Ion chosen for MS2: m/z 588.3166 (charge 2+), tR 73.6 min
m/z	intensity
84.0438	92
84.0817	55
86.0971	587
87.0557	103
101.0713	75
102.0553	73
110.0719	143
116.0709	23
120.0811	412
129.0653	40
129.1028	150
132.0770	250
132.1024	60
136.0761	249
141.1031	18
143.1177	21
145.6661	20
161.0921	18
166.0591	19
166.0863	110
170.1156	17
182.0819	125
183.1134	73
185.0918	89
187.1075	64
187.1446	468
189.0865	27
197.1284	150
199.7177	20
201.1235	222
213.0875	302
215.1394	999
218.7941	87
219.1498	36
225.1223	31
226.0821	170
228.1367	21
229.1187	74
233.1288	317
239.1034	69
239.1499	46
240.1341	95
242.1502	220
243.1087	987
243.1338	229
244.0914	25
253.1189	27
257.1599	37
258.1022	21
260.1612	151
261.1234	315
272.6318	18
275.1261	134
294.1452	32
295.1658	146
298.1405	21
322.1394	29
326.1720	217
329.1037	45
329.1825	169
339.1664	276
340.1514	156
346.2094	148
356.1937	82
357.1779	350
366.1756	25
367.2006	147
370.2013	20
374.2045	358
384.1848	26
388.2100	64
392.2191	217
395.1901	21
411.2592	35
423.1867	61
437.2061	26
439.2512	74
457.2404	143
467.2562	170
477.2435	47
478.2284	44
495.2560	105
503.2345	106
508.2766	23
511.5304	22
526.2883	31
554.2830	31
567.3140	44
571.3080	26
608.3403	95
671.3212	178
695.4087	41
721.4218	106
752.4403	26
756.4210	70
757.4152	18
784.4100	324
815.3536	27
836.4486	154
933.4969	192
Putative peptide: HHIDPALPYI
Certainty: 0.99
PTMs: none; Formula: C56H82N14O14; Calculated monoisotopic mass: 1174.6135 Da; Bond coverage: 7 of 9; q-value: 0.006; Taxon: Homo sapiens; Neutral mass: 1174.619 Da; Order taken from the database: P5-A6
Ions assigned: [(86.10, "immonium L/I"), (784.41, "b7"), (136.08, "immonium Y"), (392.22, "y3"), (671.32, "b6"), (295.17, "y2"), (110.07, "immonium H"), (275.13, "b2"), (503.23, "b4"), (756.42, "a7"), (388.21, "b3"), (132.10, "y1"), (370.20, "b3-H2O")]

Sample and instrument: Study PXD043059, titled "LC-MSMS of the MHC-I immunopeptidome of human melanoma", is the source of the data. Sample source (organism): Homo sapiens. Tissue or cell lysis in CHAPS buffer, MHC I immunoprecipitation with W6/32 antibody beads, acid elution, C18 stage-tip peptide isolation; nanoLC-MS/MS on Orbitrap (Q Exactive HF / HF-X), positive mode, data-dependent acquisition. Conditions of this sample: extract: MHC class I immunoprecipitated peptides. There was no protease digestion in this experiment.